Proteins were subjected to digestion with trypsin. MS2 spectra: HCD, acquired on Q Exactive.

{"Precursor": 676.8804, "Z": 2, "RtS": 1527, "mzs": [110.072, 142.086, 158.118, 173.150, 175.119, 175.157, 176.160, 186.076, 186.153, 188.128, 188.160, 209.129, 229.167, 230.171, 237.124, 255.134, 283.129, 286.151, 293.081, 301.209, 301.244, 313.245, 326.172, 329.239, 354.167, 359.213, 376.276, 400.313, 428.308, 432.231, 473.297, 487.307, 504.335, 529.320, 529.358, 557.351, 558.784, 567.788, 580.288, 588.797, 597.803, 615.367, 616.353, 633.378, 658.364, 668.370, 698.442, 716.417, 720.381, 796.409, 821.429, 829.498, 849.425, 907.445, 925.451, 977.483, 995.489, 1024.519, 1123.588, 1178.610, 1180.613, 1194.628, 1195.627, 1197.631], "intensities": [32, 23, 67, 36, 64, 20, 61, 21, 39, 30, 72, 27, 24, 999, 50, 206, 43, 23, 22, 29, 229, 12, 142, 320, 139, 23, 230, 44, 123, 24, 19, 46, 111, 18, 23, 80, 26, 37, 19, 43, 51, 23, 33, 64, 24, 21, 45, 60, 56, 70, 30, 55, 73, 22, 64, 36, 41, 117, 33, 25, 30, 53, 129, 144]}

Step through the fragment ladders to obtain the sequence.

Precursor m/z 676.8804 at 2+ works out to 1351.746 Da neutral mass.

Starting from water plus a proton (19.018), the y series reads from the C-terminus:
y1 376.276: +357.258 = K(+229.16)
y2 504.335: +128.059 = Q
y3 633.378: +129.043 = E
y4 796.409: +163.031 = M(+31.99)
y5 925.451: +129.042 = E
y6 1024.519: +99.068 = V
The last y ion falls 328.23 short of MH+, which corresponds to V with the terminal +229.16

b series, N-terminal end first, starting from the mass of a proton (1.007):
b1 329.239: +328.232 = V with the terminal +229.16
b2 428.308: +99.069 = V
b3 557.351: +129.043 = E
b4 720.381: +163.030 = M(+31.99)
b5 849.425: +129.044 = E
b6 977.483: +128.058 = Q
The whole peptide (MH+ - H2O) lies 357.26 above the last b ion, matching K(+229.16)

The spectrum is assigned to (tmt)-VVEM(diox)EQK(tmt), calculated mass 1351.742 Da.

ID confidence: probable, 90%
Fragment annotation:
* 230.171 = whole tag
* 301.244 = a1
* 329.239 = b1
* 376.276 = y1
* 400.313 = a2
* 428.308 = b2
* 487.307 = y2-NH3
* 504.335 = y2
* 529.358 = a3
* 557.351 = b3
* 615.367 = y3-H2O
* 616.353 = y3-NH3
* 633.378 = y3
* 668.370 = parent-NH3^2+
* 720.381 = b4
* 796.409 = y4
* 821.429 = a5
* 849.425 = b5
* 907.445 = y5-H2O
* 925.451 = y5
* 977.483 = b6
* 1024.519 = y6